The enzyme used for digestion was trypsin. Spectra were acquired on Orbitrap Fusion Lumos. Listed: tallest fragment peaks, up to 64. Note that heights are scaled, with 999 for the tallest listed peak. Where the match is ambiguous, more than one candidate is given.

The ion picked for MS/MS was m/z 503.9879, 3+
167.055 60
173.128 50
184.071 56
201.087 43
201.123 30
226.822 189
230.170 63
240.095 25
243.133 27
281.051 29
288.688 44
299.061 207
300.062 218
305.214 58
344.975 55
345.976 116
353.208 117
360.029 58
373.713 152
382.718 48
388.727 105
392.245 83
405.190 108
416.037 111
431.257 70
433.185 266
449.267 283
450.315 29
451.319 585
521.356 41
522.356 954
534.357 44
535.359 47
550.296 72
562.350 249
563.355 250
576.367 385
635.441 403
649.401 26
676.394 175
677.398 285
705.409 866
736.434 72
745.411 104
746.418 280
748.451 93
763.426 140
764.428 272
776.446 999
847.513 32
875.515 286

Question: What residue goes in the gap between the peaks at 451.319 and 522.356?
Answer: Delta = 71.037; match: alanine (A) (residue mass 71.037).

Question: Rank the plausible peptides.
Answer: [TMTpro]-SLAEAVIAK[TMTpro]
How sure: 99%
Competing matches: none found

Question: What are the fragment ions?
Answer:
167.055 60 ?
173.128 50 ?
184.071 56 ?
201.087 43 int. AE
201.123 30 ?
226.822 189 ?
230.170 63 ?
240.095 25 ?
243.133 27 ?
281.051 29 ?
288.688 44 ?
299.061 207 ?
300.062 218 ?
305.214 58 cleaved tag
344.975 55 ?
345.976 116 ?
353.208 117 ?
360.029 58 ?
373.713 152 ?
382.718 48 ?
388.727 105 ?
392.245 83 b1
405.190 108 ?
416.037 111 ?
431.257 70 ?
433.185 266 ?
449.267 283 ?
450.315 29 ?
451.319 585 y1
521.356 41 ?
522.356 954 y2
534.357 44 ?
535.359 47 ?
550.296 72 ?
562.350 249 ?
563.355 250 ?
576.367 385 b3
635.441 403 y3
649.401 26 ?
676.394 175 ?
677.398 285 ?
705.409 866 b4
736.434 72 ?
745.411 104 ?
746.418 280 ?
748.451 93 a5
763.426 140 ?
764.428 272 ?
776.446 999 b5
847.513 32 ?
875.515 286 b6

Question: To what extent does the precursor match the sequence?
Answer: Referenced to the computed m/z of 503.9881, the error is -0.3 ppm.

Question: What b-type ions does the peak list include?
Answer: b1, b3, b4, b5 and b6.